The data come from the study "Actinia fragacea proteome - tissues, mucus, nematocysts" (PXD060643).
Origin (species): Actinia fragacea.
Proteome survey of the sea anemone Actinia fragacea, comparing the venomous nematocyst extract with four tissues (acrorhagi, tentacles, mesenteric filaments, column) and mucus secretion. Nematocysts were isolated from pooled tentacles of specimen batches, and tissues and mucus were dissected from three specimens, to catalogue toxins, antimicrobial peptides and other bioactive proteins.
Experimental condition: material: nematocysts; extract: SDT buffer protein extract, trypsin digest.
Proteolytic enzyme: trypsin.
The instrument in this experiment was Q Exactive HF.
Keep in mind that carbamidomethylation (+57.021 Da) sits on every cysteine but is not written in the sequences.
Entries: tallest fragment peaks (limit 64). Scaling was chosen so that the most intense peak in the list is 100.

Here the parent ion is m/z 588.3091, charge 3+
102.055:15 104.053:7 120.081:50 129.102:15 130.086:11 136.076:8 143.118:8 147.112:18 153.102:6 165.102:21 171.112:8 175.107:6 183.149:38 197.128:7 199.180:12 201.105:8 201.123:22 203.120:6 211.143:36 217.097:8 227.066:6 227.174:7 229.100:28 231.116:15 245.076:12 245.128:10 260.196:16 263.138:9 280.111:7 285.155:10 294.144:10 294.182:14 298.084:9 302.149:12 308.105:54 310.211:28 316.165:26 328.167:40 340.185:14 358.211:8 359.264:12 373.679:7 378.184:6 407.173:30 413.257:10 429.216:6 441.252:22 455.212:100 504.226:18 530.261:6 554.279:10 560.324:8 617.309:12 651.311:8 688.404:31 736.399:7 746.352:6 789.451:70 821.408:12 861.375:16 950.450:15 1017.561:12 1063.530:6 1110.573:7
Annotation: 147.112: y1 | 260.196: y2 | 359.264: y3 | 294.182: y5++ | 688.404: y6 | 789.451: y7 | 1017.561: y9 | 308.105: b2 | 407.173: b3 | 504.226: b4 | 617.309: b5 | 746.352: b6 | 861.375: b7 | 129.102: y1-H2O | 130.086: y1-NH3 | 280.111: a2 | 310.211: int. VPI | 328.167: int. PMV | 340.185: int. PIE | 429.216: int. TPMV | 441.252: int. PMVL | 455.212: int. PIED | 102.055: immonium E | 104.053: immonium M | 120.081: immonium F
Matches: {"FCVPIEDITTPMVLK": 0.99}
Formula: C80H131N17O23S2 | Matched intensity: 58% | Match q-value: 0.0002